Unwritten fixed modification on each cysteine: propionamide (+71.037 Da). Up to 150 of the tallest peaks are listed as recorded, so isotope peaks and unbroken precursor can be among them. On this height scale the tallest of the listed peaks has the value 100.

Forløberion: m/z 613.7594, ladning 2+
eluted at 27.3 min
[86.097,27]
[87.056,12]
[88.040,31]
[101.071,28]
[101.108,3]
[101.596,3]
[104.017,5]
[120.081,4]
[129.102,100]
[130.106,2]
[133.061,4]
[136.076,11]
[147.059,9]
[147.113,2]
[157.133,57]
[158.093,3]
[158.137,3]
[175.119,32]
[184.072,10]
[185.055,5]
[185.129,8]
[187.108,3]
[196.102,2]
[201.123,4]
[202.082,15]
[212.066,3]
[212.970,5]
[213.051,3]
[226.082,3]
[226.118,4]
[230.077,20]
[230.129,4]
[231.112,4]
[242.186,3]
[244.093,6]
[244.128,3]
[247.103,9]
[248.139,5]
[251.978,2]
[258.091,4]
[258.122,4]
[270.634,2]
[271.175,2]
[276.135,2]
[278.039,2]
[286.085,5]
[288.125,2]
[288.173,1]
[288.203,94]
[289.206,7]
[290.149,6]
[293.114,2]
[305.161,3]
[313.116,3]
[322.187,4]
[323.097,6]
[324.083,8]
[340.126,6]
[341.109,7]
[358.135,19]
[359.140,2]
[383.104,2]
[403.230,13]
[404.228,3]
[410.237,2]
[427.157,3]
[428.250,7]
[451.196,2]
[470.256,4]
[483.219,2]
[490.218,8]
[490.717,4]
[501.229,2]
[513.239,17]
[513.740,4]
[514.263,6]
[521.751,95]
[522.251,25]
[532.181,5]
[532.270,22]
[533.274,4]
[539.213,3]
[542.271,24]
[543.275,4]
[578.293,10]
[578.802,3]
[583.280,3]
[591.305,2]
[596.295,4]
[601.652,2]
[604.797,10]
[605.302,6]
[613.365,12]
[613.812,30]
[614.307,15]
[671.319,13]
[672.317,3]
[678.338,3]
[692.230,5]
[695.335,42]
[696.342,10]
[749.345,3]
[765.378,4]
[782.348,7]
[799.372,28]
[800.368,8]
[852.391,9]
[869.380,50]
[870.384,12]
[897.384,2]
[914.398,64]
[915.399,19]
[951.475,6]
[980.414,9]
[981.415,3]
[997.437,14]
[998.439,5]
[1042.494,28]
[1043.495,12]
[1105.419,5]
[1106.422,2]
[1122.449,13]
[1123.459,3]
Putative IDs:
- NDQCYEDIR [0.99]
Modified residues: only the fixed ones
Chemical formula: C49H75N15O20S
Calculated mass: 1225.5034 Da
Mass error: +0.7 ppm
Cleavages seen: 7 of 8
Protein: Coronin (CORO1B, H7BWW0)
Order taken from the database: N1-D2
Fragment ions: 175.119 -> y_1, 288.203 -> y_2, 403.230 -> y_3, 532.270 -> y_4, 695.335 -> y_5, 869.380 -> y_6, 997.437 -> y_7, 230.077 -> b_2, 358.135 -> b_3, 532.181 -> b_4, 158.093 -> y_1-17, 271.175 -> y_2-17, 514.263 -> y_4-18, 980.414 -> y_7-17, 490.218 -> y_7-18^2+, 212.066 -> b_2-18, 213.051 -> b_2-17, 340.126 -> b_3-18, 341.109 -> b_3-17, 87.056 -> a_1, 202.082 -> a_2, 86.097 -> L/I immonium, 88.040 -> D immonium, 101.071 -> Q immonium, 136.076 -> Y immonium, 289.206 -> y_2 isotope, 359.140 -> b_3 isotope, 490.717 -> y_7-18^2+ isotope, 533.274 -> y_4 isotope, 696.342 -> y_5 isotope, 870.384 -> y_6 isotope, 981.415 -> y_7-17 isotope, 998.439 -> y_7 isotope

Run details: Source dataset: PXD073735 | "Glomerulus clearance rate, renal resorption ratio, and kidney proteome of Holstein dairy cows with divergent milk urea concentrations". The sample derives from Bos taurus. Sample conditions: strain: German Holstein; material: kidney cortex and medulla; medium: total mixed ration, 15% crude protein. The protease here was trypsin. The mass spectrometer used for acquisition was Q Exactive HF.